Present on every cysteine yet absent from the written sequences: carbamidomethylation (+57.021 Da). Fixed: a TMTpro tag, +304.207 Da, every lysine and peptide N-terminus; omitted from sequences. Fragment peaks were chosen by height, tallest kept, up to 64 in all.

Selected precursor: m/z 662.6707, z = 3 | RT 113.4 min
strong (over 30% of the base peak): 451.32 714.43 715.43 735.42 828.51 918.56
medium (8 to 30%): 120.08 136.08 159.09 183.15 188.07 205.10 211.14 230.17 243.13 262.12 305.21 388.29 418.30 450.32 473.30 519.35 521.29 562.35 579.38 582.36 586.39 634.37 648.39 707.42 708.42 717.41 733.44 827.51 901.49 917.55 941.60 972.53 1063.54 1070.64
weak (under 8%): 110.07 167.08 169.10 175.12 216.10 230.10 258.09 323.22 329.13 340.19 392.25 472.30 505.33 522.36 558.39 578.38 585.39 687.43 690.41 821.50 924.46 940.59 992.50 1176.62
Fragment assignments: 205.10 = y1; 262.12 = y2; 418.30 = b1; 519.35 = b2; 648.39 = b3; 735.42 = b4; 992.50 = b6; 1063.54 = b7; 1176.62 = b8; 717.41 = b4-H2O; 136.08 = Imm-Y; 159.09 = Imm-W; 305.21 = intact tag
Best candidate: LTESPCALVASQYGW (near certain)
Theoretical neutral mass: 1984.9889 Da; Mass error: +0.7 ppm; Cleavages seen: 9 of 14; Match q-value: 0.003; Source protein: Endoplasmin (Hsp90b1, P08113); Position in protein: 640-654; Species: Mus musculus; Peptide ends: one end was not made by the enzyme; Stretches of unproven order: P5-C6, V9-Y13

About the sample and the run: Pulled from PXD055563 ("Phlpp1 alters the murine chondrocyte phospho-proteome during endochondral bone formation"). Organism(s): Mus musculus. Sample details: material: chondrocytes; extract: total protein (unenriched); fraction: 06. Enzyme used for proteolysis: trypsin. Acquired on Orbitrap Fusion Lumos.